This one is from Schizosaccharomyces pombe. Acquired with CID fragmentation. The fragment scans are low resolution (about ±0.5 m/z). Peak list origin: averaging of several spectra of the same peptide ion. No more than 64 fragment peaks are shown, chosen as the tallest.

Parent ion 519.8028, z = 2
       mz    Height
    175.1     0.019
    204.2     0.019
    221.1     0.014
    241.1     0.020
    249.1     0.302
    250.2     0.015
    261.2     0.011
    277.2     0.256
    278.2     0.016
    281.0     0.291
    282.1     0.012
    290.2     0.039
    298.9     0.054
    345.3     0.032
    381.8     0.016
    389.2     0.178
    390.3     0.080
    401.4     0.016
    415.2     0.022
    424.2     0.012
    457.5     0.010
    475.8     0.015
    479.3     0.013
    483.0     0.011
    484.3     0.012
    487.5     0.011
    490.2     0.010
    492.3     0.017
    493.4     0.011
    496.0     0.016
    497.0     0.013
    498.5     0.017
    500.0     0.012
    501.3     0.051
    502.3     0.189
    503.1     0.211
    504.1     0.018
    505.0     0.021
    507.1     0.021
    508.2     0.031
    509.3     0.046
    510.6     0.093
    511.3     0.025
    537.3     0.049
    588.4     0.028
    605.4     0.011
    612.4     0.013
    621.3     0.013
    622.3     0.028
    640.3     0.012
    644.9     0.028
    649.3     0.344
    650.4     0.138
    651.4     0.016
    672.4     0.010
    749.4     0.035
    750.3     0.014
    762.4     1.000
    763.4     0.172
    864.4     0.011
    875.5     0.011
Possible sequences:
  YILFLVDR: 99%
Mods: none | Calculated monoisotopic mass: 1037.5910 Da | Backbone bonds with an ion: 5 of 7 | From protein: Pentatricopeptide repeat-containing protein 8, mitochondrial (ppr8, O94615) | Position in protein: 97-104 | Organism: Schizosaccharomyces pombe | Order not shown by the fragments: Y1-I2, D7-R8
Matched peaks: {"290.2": "y2+", "389.2": "y3+", "502.3": "y4+", "649.3": "y5+", "762.4": "y6+", "277.2": "b2+", "537.3": "b4+", "650.4": "b5+", "749.4": "b6+", "249.1": "a2+", "509.3": "a4+", "622.3": "a5+", "510.6": "precursor-H2O++", "651.4": "b5+ 13C", "750.3": "b6+ 13C", "763.4": "y6+ 13C"}